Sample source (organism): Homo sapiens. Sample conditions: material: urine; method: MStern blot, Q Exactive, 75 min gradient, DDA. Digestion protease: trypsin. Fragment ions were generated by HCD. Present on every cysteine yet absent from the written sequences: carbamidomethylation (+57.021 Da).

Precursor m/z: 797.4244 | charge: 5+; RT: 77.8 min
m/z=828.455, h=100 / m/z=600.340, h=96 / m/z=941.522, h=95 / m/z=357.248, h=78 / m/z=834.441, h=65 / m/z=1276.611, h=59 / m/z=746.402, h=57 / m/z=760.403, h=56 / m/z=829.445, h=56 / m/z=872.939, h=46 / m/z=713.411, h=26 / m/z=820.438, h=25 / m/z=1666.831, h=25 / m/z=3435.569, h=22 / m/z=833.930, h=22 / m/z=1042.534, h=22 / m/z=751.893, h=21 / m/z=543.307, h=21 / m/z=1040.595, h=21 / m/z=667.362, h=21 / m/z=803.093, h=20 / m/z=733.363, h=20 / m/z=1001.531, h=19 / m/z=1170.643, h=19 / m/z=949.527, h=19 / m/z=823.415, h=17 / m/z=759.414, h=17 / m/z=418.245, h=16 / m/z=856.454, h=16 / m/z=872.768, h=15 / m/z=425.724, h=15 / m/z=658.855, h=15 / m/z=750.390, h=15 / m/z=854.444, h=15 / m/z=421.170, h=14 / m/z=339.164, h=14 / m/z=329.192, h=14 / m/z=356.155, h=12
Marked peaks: 357.248 is y3 | 543.307 is y5 | 600.340 is y6 | 713.411 is y7 | 828.455 is y8 | 941.522 is y9 | 1040.595 is y10 | 667.362 is b12^2 | 760.403 is b13^2 | 833.930 is b14^2 | 658.855 is b12-17^2 | 751.893 is b13-17^2 | 421.170 is int. YQE
Call: AILDKLHNLNSNWFPEGSKPFIYQEVIDLGGEPIK as its M+1 isotope, probability 0.90
Modifications: none; Elemental formula: C185H281N45O53; Calculated mass: 3981.0676 Da; Bonds covered: 10 of 34; Residues the ladder does not order: A1-N12, P15-E25, G31-E32, P33-K35